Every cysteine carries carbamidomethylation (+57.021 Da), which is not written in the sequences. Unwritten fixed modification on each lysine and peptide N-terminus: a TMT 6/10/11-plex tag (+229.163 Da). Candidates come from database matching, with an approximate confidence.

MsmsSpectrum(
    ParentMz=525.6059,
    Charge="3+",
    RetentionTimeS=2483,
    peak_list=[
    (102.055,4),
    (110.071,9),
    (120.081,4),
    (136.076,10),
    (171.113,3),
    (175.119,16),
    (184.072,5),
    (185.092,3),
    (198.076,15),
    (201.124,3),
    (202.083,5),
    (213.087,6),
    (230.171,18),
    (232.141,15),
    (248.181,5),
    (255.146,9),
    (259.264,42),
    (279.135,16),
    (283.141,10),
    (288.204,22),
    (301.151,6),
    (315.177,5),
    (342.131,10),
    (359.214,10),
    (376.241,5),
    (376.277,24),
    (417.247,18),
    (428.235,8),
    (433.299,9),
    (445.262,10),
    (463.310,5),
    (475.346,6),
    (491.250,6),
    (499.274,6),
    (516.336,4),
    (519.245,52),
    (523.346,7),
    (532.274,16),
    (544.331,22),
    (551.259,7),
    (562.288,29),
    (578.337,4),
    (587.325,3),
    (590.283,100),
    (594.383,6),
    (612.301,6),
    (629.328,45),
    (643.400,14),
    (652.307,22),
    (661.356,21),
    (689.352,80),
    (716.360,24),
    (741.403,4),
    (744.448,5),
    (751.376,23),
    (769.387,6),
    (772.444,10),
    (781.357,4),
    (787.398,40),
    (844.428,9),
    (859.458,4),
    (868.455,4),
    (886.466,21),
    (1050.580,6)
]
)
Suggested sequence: ECAVVASPDEIR
Chance of being right: 0.99
Alternative assignments: n/a
Modifications: only the fixed ones | Precursor error: -0.9 ppm | Bonds covered: 11 of 11 | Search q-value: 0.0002 | Organism: Bacillus subtilis | Observed mass: 1573.796 Da
Fragment ions:
immonium E: 102.06
internal-AV: 171.11
y1: 175.12
internal-SP: 185.09
internal-PD: 213.09
whole tag: 230.17
y2: 288.20
internal-PDE: 342.13
b1: 359.21
y3: 417.25
a2: 491.25
b2: 519.25
y4: 532.27
a3: 562.29
b3: 590.28
y5-NH3: 612.30
y5: 629.33
a4: 661.36
b4: 689.35
y6: 716.36
y7-H2O: 769.39
y7: 787.40
b6: 859.46
y8-H2O: 868.46
y8: 886.47

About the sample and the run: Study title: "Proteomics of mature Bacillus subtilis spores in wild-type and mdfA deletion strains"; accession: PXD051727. Sample species: Bacillus subtilis PY79. The sample: strain: PY79; material: mature spores; extract: high pH reversed-phase peptide fraction; fraction: 1. Protease for the digest: trypsin. The peptides were measured on Orbitrap Fusion.